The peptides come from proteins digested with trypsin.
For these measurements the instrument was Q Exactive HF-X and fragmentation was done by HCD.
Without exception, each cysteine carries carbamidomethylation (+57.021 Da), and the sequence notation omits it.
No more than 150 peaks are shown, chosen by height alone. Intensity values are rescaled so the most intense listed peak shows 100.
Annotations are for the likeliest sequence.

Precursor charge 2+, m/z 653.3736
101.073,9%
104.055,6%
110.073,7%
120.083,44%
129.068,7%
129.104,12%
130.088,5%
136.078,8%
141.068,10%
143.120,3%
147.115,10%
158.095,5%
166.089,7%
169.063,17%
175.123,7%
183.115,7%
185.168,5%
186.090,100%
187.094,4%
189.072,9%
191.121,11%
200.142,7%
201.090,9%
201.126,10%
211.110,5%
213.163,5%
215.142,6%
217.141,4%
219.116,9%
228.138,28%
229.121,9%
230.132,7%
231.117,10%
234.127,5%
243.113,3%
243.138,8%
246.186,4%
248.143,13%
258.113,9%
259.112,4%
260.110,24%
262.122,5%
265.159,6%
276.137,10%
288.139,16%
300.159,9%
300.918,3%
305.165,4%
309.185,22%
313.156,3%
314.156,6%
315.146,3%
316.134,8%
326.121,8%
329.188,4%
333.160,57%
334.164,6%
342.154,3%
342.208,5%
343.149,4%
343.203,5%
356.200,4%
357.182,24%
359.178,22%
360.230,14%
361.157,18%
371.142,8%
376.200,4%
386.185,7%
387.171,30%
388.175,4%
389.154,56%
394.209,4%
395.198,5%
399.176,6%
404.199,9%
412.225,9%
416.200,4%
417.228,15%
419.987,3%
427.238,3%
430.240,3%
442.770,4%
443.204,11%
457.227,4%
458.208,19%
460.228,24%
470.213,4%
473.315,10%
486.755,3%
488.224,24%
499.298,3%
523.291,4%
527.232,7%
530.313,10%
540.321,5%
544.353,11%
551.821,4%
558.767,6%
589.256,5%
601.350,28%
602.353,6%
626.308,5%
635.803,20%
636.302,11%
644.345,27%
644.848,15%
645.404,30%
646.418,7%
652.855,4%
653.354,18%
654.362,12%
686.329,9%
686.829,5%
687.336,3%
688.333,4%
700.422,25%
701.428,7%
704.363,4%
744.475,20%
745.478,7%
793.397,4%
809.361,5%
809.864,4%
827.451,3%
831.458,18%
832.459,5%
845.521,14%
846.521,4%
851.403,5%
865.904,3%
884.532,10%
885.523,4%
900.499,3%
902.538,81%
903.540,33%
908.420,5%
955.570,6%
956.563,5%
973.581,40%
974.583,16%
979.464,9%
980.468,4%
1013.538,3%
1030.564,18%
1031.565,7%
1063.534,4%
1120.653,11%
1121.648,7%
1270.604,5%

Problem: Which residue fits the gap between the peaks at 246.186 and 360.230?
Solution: Taking the difference yields 114.044, in agreement with asparagine (N), residue mass 114.043.

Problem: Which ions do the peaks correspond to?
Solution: y1 (147.115), y2 (246.186), y3 (360.230), y4 (473.315), y5 (544.353), y6 (645.404), y7 (744.475), y8 (845.521), y9 (902.538), y10 (973.581), y11 (1120.653), b2 (186.090), b3 (333.160), b4 (404.199), y1-H2O (129.104), y1-NH3 (130.088), y3-NH3 (343.203), y9-H2O (884.532), y9-NH3 (885.523), y9-H2O++ (442.770), y10-H2O (955.570), y11-H2O++ (551.821), b2-NH3 (169.063), b3-H2O (315.146), b3-NH3 (316.134), b4-H2O (386.185), b4-NH3 (387.171), a2 (158.095), a3 (305.165), int(AG-CO) (101.073), int(AG) (129.068), int(TV-H2O) (183.115), int(FA-CO) (191.121), int(LN-CO) (200.142), int(TV) (201.126), int(FA) (219.116), int(LN) (228.138), int(NF-CO) (234.127), int(NF) (262.122), int(AGTV) (329.188), imm(F) (120.083), b2 isotope (187.094), b3 isotope (334.164), b4-NH3 isotope (388.175), y7 isotope (745.478), y8 isotope (846.521), y9 isotope (903.540), y10 isotope (974.583), y11 isotope (1121.648)

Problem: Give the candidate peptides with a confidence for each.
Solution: ANFAGTVTALNVK
How sure: 0.99
Another precursor seems to contribute: QFQAMVAIGANR/2 at m/z 653.35, with y1 (175.123), b2 (276.137), y4 (417.228), y5 (530.313), y6 (601.350), y7 (700.422), y8 (831.458), y10 (1030.564)